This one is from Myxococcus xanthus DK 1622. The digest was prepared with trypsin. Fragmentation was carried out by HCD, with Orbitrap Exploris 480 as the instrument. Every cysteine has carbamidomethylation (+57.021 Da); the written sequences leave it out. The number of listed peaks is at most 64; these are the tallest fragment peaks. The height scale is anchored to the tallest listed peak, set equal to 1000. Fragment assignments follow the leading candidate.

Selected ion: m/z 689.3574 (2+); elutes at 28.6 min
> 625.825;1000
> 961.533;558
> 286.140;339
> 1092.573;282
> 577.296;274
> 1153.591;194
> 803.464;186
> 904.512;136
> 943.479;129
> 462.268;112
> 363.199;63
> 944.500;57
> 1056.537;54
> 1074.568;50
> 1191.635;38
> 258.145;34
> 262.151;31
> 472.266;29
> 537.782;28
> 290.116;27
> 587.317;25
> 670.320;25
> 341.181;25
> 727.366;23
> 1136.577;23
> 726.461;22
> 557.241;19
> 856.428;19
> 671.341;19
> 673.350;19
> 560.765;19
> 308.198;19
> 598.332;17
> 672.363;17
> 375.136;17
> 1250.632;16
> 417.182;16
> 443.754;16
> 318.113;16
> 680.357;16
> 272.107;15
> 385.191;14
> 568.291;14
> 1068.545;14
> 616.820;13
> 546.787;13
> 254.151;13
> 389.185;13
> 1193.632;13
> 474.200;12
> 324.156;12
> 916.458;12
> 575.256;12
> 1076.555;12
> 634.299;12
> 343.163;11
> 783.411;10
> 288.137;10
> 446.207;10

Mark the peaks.
y2 +SR = 262.151, y3 +T = 363.199, y4 +V = 462.268, y5 +D = 577.296, y7 +LL = 803.464, y8 +T = 904.512, y9 +G = 961.533, y10 +M = 1092.573, y10^2+ = 546.787, y11 +V = 1191.635, b3 +GEV = 286.140, b4 +M = 417.182, b5 +G = 474.200, b6 +T = 575.256, y6-H2O = 672.363, y6-NH3 = 673.350, y8-H2O^2+ = 443.754, y9-NH3 = 944.500, y9-H2O^2+ = 472.266, y10-H2O = 1074.568, y10-H2O^2+ = 537.782, y11-H2O^2+ = 587.317, b6-H2O = 557.241, b7-H2O = 670.320, b8-H2O = 783.411, a3 = 258.145, a4 = 389.185, a5 = 446.207, precursor-H2O^2+ = 680.357, internal-MGT-H2O = 272.107, internal-VMG = 288.137, internal-MGT = 290.116

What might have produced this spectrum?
{"GEVMGTLLDVTSR": "99%"}